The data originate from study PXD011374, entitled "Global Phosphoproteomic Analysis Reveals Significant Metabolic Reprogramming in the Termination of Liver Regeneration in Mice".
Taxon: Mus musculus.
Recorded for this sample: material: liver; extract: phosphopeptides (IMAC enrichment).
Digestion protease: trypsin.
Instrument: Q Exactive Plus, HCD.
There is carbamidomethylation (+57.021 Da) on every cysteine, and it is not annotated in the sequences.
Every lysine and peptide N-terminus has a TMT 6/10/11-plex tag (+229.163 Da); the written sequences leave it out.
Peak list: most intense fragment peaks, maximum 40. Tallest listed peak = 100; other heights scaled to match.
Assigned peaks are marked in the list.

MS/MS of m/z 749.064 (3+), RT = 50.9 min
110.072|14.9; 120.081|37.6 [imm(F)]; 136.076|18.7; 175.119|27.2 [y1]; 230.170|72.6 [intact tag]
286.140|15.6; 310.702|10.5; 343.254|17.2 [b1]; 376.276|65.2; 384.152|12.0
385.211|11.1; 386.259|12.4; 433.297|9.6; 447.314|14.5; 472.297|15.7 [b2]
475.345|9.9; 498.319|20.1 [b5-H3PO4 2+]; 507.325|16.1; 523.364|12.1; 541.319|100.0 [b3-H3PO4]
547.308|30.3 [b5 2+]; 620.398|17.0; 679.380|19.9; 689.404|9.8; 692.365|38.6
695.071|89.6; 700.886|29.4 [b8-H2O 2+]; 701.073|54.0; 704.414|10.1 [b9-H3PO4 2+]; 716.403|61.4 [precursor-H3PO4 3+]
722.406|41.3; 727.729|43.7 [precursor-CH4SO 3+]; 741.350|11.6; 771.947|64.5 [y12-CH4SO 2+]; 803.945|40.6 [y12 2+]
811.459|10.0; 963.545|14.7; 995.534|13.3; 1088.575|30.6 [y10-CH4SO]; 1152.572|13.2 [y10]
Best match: LES(+79.97)PKPVESFASM(+15.99)LR (confidence 90%)
Modifications: phosphorylation on S3 and oxidation on M13 | Elemental formula: C91[13C]8H164N21[15N]2O31PS | Share of listed intensity explained: 53% | Bonds covered: 5 of 14 | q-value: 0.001 | Protein's organism: Mus musculus | Neutral mass: 2244.170 Da | Residues whose order the peaks leave open: P4-K5, P6-L14